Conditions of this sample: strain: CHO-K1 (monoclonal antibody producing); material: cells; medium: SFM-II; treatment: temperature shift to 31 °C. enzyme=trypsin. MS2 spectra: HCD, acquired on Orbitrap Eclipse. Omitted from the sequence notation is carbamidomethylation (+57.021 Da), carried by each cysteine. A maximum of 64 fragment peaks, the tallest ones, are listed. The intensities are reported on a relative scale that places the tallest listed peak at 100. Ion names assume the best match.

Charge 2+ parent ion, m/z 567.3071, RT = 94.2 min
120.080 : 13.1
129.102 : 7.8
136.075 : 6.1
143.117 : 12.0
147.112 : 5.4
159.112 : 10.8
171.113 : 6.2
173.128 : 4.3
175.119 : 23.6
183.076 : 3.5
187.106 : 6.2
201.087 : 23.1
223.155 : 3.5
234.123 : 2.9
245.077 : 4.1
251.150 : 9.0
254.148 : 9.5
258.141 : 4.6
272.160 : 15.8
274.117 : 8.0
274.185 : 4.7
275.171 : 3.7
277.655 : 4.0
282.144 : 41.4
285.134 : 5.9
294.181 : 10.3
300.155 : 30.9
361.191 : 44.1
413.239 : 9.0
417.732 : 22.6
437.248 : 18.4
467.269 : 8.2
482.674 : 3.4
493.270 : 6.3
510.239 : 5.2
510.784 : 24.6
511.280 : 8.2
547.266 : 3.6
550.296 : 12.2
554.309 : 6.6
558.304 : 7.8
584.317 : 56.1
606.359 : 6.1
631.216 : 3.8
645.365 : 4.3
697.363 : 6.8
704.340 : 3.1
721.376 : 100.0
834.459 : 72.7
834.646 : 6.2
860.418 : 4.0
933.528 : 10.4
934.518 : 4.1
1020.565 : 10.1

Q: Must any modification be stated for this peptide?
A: Yes. Modification list: acetylation on the N-terminus.

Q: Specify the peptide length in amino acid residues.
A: The peptide has 9 residues.

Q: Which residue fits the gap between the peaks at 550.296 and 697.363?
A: Gap 147.067: phenylalanine (F), residue mass 147.068.

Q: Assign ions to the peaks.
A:
| m/z | ion |
|---|---|
| 175.119 | y1 +R |
| 274.185 | y2 +V |
| 437.248 | y3 +Y |
| 584.317 | y4 +F |
| 721.376 | y5 +H |
| 361.191 | y5++ |
| 834.459 | y6 +L |
| 417.732 | y6++ |
| 933.528 | y7 +V |
| 467.269 | y7++ |
| 1020.565 | y8 +S |
| 510.784 | y8++ |
| 201.087 | b2 +(ac)-AS |
| 300.155 | b3 +V |
| 413.239 | b4 +L |
| 550.296 | b5 +H |
| 697.363 | b6 +F |
| 860.418 | b7 +Y |
| 704.340 | y5-NH3 |
| 183.076 | b2-H2O |
| 282.144 | b3-H2O |
| 272.160 | a3 |
| 558.304 | precursor-H2O++ |
| 159.112 | internal-SV-CO |
| 187.106 | internal-SV |
| 223.155 | internal-LH-CO |
| 251.150 | internal-LH |
| 285.134 | internal-HF |
| 547.266 | internal-HFYV |
| 120.080 | imm F |
| 136.075 | imm Y |

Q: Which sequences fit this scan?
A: (ac)-ASVLHFYVR (prob. 99%)